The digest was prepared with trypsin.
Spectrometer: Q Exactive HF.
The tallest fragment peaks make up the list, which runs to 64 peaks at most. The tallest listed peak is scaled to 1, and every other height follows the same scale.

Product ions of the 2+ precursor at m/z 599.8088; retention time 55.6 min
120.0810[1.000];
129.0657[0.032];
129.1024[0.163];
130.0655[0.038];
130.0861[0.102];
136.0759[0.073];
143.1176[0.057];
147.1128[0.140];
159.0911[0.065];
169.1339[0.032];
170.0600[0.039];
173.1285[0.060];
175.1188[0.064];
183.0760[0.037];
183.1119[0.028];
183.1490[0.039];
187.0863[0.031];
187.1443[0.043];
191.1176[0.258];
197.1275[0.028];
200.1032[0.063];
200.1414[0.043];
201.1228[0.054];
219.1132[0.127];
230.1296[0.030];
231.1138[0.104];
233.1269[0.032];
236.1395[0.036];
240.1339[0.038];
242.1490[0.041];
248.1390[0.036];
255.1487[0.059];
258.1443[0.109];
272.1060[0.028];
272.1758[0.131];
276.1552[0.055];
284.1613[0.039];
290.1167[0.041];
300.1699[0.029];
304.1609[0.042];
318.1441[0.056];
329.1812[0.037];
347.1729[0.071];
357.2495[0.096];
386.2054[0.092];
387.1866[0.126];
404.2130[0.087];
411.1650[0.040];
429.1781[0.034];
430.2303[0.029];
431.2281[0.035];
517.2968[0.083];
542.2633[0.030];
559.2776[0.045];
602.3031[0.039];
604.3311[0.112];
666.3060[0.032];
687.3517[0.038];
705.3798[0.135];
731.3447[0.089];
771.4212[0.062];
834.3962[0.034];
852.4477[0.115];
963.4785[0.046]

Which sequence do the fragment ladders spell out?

Neutral mass 1197.603 Da (precursor m/z 599.8088, 2+).

Starting from water plus a proton (19.018), the y series reads from the C-terminus:
y1 147.1128: +128.0950 = K
y2 276.1552: +129.0424 = E
y3 404.2130: +128.0578 = Q
y4 517.2968: +113.0838 = L/I
y5 604.3311: +87.0343 = S
y6 705.3798: +101.0487 = T
y7 852.4477: +147.0679 = F
From the end of the y ladder to the whole peptide (MH+): 346.16 = a gap that this step does not resolve

Here is the b series, read from the N-terminus and starting from a proton (1.007):
b2 219.1132: +218.1059 = a gap (could be A + F, in either order)
b3 347.1729: +128.0597 = Q

From these steps alone: (218.1059 Da)QFTSLQEK. Mass does not tell L from I, so L stands for either.

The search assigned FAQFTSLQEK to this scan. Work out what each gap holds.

218.1059 Da is FA, whose residues add up to 218.106.
The peptide's calculated mass is 1197.603 Da.

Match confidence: 99%
Fragment ions: imm F at 120.0810; y1-H2O at 129.1024; y1-NH3 at 130.0861; y1 at 147.1128; SL-CO internal at 173.1285; SL-H2O internal at 183.1119; a2 at 191.1176; AQ internal at 200.1032; SL internal at 201.1228; b2 at 219.1132; LQ internal at 242.1490; y2-H2O at 258.1443; y2 at 276.1552; SLQ internal at 329.1812; b3 at 347.1729; y3-H2O at 386.2054; y3-NH3 at 387.1866; y3 at 404.2130; TSLQ internal at 430.2303; y4 at 517.2968; y5 at 604.3311; y6 at 705.3798; y7 at 852.4477; y8-NH3 at 963.4785